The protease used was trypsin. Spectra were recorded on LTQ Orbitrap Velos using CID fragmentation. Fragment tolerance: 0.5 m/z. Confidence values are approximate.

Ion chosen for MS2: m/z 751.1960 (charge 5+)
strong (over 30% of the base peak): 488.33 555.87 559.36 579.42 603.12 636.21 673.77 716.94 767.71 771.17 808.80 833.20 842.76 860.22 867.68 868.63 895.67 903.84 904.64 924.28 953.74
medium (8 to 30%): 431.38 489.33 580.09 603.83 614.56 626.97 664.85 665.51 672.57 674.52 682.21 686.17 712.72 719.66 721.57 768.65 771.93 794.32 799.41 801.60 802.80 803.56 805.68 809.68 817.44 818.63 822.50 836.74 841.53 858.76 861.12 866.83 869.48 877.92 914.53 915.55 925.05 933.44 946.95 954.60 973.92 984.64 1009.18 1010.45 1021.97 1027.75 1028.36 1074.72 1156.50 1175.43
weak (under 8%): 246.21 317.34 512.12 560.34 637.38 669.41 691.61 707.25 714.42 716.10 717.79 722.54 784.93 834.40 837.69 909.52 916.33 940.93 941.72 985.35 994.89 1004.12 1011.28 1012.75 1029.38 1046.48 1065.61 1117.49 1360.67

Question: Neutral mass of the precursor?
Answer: (m/z − 1.00728) × 5 = 3750.944 Da.

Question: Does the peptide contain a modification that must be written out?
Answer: No modifications to list.

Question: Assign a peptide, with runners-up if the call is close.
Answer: {"KGNYAERVGAGAPVYMAAVLEYLTAEILELAGNAAR": "confident"}

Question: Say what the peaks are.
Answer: 246.21 [y2], 317.34 [y3], 431.38 [y4], 488.33 [y5], 559.36 [y6], 672.57 [y7], 801.60 [y8], 914.53 [y9], 614.56 [y12²⁺], 664.85 [y13²⁺], 721.57 [y14²⁺], 867.68 [y16²⁺], 924.28 [y17²⁺], 973.92 [y18²⁺], 1009.18 [y19²⁺], 1046.48 [b10], 686.17 [b14²⁺], 767.71 [b15²⁺], 833.20 [b16²⁺], 903.84 [b18²⁺], 603.12 [b18³⁺], 953.74 [b19²⁺], 673.77 [b20³⁺], 1074.72 [b21²⁺], 716.94 [b21³⁺], 771.17 [b22³⁺], 808.80 [b23³⁺], 842.76 [b24³⁺], 946.95 [b27³⁺], 984.64 [b28³⁺], 636.21 [b19³⁺ or b13²⁺], 1010.45 [b20²⁺ or y10-NH3], 1027.75 [y10 or b29³⁺], 489.33 [y5+i], 560.34 [y6+i]